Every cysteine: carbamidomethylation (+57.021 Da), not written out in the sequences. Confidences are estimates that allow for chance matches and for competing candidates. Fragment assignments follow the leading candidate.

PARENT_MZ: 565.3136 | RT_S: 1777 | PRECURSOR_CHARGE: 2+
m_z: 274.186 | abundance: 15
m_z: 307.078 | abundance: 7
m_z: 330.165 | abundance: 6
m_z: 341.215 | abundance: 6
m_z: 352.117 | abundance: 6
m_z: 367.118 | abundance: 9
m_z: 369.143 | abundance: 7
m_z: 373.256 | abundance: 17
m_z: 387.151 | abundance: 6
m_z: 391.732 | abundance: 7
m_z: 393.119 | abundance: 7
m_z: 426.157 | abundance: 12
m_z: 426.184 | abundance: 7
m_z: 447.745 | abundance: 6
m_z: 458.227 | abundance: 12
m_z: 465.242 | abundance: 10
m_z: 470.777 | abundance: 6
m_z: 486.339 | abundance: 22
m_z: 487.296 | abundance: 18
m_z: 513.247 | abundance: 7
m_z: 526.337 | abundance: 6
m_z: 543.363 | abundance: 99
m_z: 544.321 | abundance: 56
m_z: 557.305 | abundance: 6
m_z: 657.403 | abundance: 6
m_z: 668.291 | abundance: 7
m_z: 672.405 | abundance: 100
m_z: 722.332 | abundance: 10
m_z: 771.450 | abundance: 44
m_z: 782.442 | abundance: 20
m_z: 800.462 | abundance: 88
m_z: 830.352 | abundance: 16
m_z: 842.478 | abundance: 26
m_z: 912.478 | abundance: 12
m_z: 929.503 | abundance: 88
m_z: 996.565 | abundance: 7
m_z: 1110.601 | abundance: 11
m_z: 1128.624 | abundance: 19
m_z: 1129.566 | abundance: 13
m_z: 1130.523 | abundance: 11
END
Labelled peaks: {"y2": 274.19, "b3": 330.17, "y3": 373.26, "int EQE": 387.15, "y7-H2O++": 391.73, "b4": 458.23, "y4": 486.34, "y5-NH3": 526.34, "y5": 543.36, "y6": 672.41, "y7-H2O": 782.44, "y7": 800.46, "y8-NH3": 912.48, "y8": 929.50}
Assignment: SLEQEGLVVR
Confidence: 99%
PTMs: none
Chemical formula: C48H84N14O17
Intensity explained: 59%
Backbone bonds with an ion: 7 of 9
Protein's organism: Caulobacter vibrioides

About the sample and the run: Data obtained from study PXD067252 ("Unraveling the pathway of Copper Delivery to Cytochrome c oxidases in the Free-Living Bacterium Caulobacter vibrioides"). Species of origin: Caulobacter vibrioides NA1000. Recorded for this sample: strain: NA1000; material: whole cells. Protease: trypsin. The instrument was timsTOF Pro.